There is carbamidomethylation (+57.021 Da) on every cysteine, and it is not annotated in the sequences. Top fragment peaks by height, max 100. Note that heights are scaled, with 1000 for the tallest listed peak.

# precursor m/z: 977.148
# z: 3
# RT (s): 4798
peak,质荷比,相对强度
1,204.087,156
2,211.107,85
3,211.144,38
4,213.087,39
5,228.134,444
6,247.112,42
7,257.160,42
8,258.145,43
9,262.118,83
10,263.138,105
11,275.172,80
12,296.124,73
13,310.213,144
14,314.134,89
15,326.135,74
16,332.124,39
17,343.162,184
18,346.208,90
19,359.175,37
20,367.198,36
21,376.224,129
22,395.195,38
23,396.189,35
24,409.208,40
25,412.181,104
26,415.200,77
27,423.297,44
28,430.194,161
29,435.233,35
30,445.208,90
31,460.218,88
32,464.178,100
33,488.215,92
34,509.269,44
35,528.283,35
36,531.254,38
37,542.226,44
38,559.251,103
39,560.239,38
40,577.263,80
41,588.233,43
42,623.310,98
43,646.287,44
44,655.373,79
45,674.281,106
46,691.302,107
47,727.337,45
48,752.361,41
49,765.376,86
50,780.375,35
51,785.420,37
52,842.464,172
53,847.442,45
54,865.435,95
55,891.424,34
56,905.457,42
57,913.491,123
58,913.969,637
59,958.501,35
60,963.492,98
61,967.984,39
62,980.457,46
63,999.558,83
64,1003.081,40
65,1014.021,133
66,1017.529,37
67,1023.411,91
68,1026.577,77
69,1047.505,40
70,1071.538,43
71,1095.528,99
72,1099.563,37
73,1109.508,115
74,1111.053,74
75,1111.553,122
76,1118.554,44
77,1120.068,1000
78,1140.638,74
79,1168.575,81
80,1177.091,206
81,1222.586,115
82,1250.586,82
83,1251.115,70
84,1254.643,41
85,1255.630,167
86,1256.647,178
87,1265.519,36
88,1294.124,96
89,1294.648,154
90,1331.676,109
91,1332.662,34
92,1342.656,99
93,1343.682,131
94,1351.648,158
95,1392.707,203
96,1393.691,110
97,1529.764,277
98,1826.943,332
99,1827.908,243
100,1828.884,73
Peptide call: NLDSFNPDTVPTVHGLIEDIENYAQK
Conf.: 99%
PTMs: none
Elemental formula: C129H197N33O45
Cleavages seen: 20 of 25
Order not shown by the fragments: N1-L2, P11-V13, G15-L16, Q25-K26
Assignments: 1120.07 [y20++], 913.97 [y16++], 228.13 [b2+], 1826.94 [y16+], 1529.76 [y13+], 1177.09 [y21++], 1392.71 [y12+], 343.16 [b3+], 430.19 [b4+], 1351.65 [y24++], 1014.02 [y18++], 1111.55 [y20-NH3++], 1109.51 [y9+], 1222.59 [y10+], 691.30 [b6+], 674.28 [b6-NH3+], 412.18 [b4-H2O+], 559.25 [b5-H2O+], 464.18 [int(DSFN)], 1342.66 [y24-H2O++], 623.31 [y5+], 963.49 [y17++], 1294.12 [y23++], 865.44 [y7+], 346.21 [y3+], 314.13 [int(PDT)], 765.38 [y13++], 211.11 [b2-NH3+], 262.12 [int(FN)], 1168.58 [y21-NH3++], 275.17 [y2+], 577.26 [b5+], 326.14 [b3-NH3+], 1111.05 [y20-H2O++], 296.12 [int(PDT-H2O)], 980.46 [y8+], 847.44 [y7-H2O+], 509.27 [y4+], 1071.54 [y19++], 258.15 [y2-NH3+], 257.16 [y2-H2O+], 905.46 [y16-NH3++], 752.36 [y6+], 213.09 [int(PD)], 560.24 [b5-NH3+], 435.23 [int(PTVH)]

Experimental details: The analysed material came from Psylliodes chrysocephalus. Proteins were cut into peptides with trypsin. Instrument: Q Exactive, HCD.